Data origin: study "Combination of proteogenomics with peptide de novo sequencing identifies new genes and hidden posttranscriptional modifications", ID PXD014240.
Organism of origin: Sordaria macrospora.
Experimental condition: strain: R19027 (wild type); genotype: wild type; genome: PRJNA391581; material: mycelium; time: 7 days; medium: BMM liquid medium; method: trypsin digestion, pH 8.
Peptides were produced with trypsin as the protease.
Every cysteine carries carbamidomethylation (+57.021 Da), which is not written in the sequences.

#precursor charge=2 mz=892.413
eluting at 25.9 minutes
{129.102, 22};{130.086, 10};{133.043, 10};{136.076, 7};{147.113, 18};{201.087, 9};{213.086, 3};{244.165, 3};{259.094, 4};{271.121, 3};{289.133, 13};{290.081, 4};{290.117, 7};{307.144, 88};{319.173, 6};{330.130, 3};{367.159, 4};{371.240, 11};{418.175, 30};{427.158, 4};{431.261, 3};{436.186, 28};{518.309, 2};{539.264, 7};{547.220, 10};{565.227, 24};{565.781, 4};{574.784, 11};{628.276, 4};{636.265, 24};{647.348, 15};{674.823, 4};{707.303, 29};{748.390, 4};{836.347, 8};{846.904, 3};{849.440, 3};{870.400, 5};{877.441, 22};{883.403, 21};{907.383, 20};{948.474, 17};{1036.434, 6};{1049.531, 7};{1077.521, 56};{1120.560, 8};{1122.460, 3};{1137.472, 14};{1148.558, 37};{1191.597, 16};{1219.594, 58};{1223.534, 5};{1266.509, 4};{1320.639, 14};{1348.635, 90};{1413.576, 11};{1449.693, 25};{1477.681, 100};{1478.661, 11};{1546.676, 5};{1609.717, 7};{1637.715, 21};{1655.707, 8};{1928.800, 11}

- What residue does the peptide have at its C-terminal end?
  Lysine [K].

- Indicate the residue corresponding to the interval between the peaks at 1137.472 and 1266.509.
  A residue mass of 129.043, that of glutamate (E), matches the observed gap of 129.037.

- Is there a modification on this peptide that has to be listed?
  No modifications to list.

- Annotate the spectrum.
  147.113,y(1)
307.144,y(2)
436.186,y(3)
565.227,y(4)
636.265,y(5)
707.303,y(6)
836.347,y(7)
907.383,y(8)
1036.434,y(9)
1137.472,y(10)
1266.509,y(11)
1413.576,y(12)
371.240,b(3)
518.309,b(4)
647.348,b(5)
877.441,b(7)
948.474,b(8)
1077.521,b(9)
539.264,b(9)++
1148.558,b(10)
574.784,b(10)++
1219.594,b(11)
1348.635,b(12)
674.823,b(12)++
1477.681,b(13)
1637.715,b(14)
129.102,y(1)-H2O
130.086,y(1)-NH3
289.133,y(2)-H2O
290.117,y(2)-NH3
418.175,y(3)-H2O
547.220,y(4)-H2O
565.781,b(10)-H2O++
1049.531,a(9)
1120.560,a(10)
1191.597,a(11)
1320.639,a(12)
1449.693,a(13)
1609.717,a(14)
883.403,p-H2O++
201.087,int EA
259.094,int EE
290.081,int EC
330.130,int EAE
133.043,imm(C(cam))

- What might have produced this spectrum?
  LTRFETEAEAAEECK 0.99

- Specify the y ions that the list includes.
  y1, y2, y3, y4, y5, y6, y7, y8, y9, y10, y11 and y12.

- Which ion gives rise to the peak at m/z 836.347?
  At m/z 836.347: y(7), corresponding to the last 7 residues (EAAEECK), charge 1+.